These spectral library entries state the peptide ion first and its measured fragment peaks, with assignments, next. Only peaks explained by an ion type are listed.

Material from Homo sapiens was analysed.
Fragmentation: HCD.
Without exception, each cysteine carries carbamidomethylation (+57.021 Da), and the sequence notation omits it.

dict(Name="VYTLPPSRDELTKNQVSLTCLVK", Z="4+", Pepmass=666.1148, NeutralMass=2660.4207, mz=np.array([187.14, 201.12, 215.14, 235.14, 246.18, 247.11, 263.14, 265.12, 346.17, 364.18, 519.29, 620.34, 729.06, 729.39, 733.42, 820.45, 919.53, 1044.56, 1084.56, 1093.08, 1161.62]), intensity=np.array([467, 66, 167, 939, 114, 128, 471, 74, 354, 271, 69, 139, 658, 999, 61, 653, 334, 203, 65, 393, 219]), assignment=["internal-TL-CO", "internal-SL", "internal-TL", "a2", "y2", "internal-YT-H2O", "b2", "internal-YT", "b3-H2O", "b3", "y4", "y5", "y19 3+", "y19 3+ isotope", "y6", "y7", "y8", "y18 2+", "y19-NH3 2+", "y19 2+", "y10"])
Est. probability: 99%

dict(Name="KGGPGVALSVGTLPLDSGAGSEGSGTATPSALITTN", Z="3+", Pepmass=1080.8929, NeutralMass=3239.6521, mz=np.array([234.11, 238.12, 256.13, 273.12, 317.14, 326.17, 335.16, 341.22, 369.21, 448.24, 482.30, 496.29, 560.33, 567.32, 583.34, 680.41, 767.43, 816.45, 848.49, 866.52, 911.48, 917.49, 923.54, 1024.58, 1119.64, 1137.66, 1204.62, 1213.12, 1331.65, 1332.17, 1347.79, 1388.71, 1462.83, 1549.85, 1677.91]), intensity=np.array([345, 123, 120, 97, 118, 155, 247, 49, 211, 83, 120, 198, 43, 92, 122, 213, 149, 198, 43, 254, 49, 42, 79, 148, 190, 999, 52, 46, 44, 47, 82, 116, 52, 96, 111]), assignment=["y2", "internal-PSA-H2O", "internal-PSA", "internal-SGAG", "y3-H2O", "internal-PLD", "y3", "internal-GVAL", "internal-GTLP", "y4", "internal-PSALI", "b6", "b13-H2O 2+", "b7", "internal-PSALIT", "b8", "b9", "y8", "b10-H2O", "b10", "b21 2+", "y9", "b11", "b12", "b13-H2O", "b13", "b28-NH3 2+", "b28 2+", "b31-H2O 2+", "b31-NH3 2+", "b15", "b32-NH3 2+", "b16", "b17", "b19"])
Est. probability: 99%

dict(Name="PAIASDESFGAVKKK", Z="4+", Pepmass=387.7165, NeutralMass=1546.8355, mz=np.array([120.08, 129.10, 130.09, 141.10, 147.11, 169.10, 207.11, 217.08, 235.11, 245.08, 275.21, 282.18, 288.85, 315.72, 325.22, 353.22, 383.21, 383.46, 403.30, 422.24, 423.76, 432.77, 440.25, 488.29, 497.29, 502.38, 537.27, 545.80, 554.81, 555.28, 573.41, 630.43]), intensity=np.array([184, 184, 52, 70, 104, 248, 247, 57, 50, 95, 61, 372, 57, 240, 89, 405, 51, 54, 54, 182, 154, 999, 110, 395, 413, 61, 106, 104, 155, 369, 47, 279]), assignment=["imm F", "y1-H2O", "y1-NH3", "a2", "y1", "b2", "internal-SF-CO", "internal-ES", "internal-SF", "internal-DE", "y2", "b3", "y8 3+", "y6 2+", "a4", "b4", "parent-H2O 4+", "parent-NH3 4+", "y3", "b5-H2O", "y8-H2O 2+", "y8 2+", "b5", "y9-H2O 2+", "y9 2+", "y4", "b6-H2O", "y10-H2O 2+", "y10 2+", "b6", "y5", "y6"])
Est. probability: 99%